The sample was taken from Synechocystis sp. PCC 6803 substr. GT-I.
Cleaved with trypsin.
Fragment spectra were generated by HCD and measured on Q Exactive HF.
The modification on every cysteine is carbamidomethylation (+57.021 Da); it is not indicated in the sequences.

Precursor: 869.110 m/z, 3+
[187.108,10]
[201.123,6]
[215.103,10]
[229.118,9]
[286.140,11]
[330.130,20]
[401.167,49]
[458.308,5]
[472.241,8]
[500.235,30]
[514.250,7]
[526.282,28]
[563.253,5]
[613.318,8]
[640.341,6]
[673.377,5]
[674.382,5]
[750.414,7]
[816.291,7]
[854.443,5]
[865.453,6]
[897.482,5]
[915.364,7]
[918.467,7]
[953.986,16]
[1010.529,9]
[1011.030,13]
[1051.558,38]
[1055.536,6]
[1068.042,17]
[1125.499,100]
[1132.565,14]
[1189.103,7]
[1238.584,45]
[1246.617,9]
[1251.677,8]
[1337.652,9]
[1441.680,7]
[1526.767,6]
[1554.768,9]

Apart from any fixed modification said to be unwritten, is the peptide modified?
Modified: yes (deamidation on N12).

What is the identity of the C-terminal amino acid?
R = arginine.

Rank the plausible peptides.
LDLEDLAERPSN[Deamidated]SIPGFYEGLIR
Posterior probability: 95%
Competing matches: -

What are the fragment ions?
* 1051.558 = y9
* 500.235 = int. PSN[Deamidated]SI
* 526.282 = y9++
* 1068.042 = y19++
* 953.986 = y17++
* 1132.565 = y20++
* 1011.030 = y18++ isotope
* 229.118 = b2
* 1010.529 = y18++
* 1554.768 = b14
* 1246.617 = y22++
* 1251.677 = y11
* 918.467 = y16++
* 1189.103 = y21++
* 1441.680 = b13
* 750.414 = y6
* 1526.767 = a14
* 201.123 = a2
* 1055.536 = b9
* 458.308 = y4
* 897.482 = y7